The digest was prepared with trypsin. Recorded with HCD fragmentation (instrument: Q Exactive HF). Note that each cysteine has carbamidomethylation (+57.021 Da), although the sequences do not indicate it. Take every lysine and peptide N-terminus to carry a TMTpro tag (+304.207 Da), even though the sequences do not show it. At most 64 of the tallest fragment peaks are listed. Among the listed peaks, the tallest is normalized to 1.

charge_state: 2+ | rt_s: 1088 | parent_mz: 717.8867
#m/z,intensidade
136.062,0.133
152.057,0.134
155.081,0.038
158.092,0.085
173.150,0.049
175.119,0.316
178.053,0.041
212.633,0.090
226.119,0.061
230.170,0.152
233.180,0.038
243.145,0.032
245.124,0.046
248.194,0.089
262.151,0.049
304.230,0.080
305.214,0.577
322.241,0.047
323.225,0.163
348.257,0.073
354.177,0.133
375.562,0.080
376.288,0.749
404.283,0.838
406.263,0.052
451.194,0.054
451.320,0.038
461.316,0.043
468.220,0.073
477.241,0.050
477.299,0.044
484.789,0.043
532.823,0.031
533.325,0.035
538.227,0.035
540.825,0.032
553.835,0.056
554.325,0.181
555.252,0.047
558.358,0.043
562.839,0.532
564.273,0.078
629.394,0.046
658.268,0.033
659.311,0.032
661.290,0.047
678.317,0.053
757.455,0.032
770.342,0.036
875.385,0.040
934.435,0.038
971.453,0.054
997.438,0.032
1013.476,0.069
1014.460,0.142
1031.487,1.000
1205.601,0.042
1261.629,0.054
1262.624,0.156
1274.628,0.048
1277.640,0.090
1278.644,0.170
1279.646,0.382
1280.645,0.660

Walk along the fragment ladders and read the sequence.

The precursor at m/z 717.8867, charge 2+, has a neutral mass of 1433.759 Da.

With water plus a proton (19.018) as the starting point, the y ladder from the C-terminus reads:
y1 175.119: +156.101 = R
y2 262.151: +87.032 = S
y4 477.241: +215.090 = a gap consistent with N + T, or Q + S
y5 564.273: +87.032 = S
y6 678.317: +114.044 = N
y ion 934.435: +256.118 = a mass that would fit Q + Q
y ion 1031.487: +97.052 = P
From: last y ion; to: whole peptide (MH+); difference: 403.28 = V with the terminal +304.21

b series, read from the N-terminus, starting from a proton (1.007):
b1 404.283: +403.276 = V with the terminal +304.21
b3 558.358: +154.075 = a gap consistent with G + P
b4 629.394: +71.036 = A
b5 757.455: +128.061 = Q

Given the precursor mass, the b ion at 558.358 and the y ion at 934.435 break bonds that are 57.02 apart: G

Sequence with mass gaps: VPGAQNS[gap 215.090]SR.

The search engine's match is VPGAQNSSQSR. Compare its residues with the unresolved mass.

- SQ: calculated 215.091, observed 215.090
Total: 1433.755 Da calculated, 1433.759 Da from the precursor.

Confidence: 99%
Ions assigned:
155.081	internal PG
158.092	y1-NH3+
175.119	y1+
226.119	internal PGA
245.124	y2-NH3+
262.151	y2+
305.214	tag ion
354.177	internal PGAQ
376.288	a1+
404.283	b1+
468.220	internal PGAQN
477.241	y4+
555.252	internal PGAQNS
558.358	b3+
564.273	y5+
629.394	b4+
661.290	y6-NH3+
678.317	y6+
757.455	b5+
934.435	y9+
1013.476	y10-H2O+
1014.460	y10-NH3+
1031.487	y10+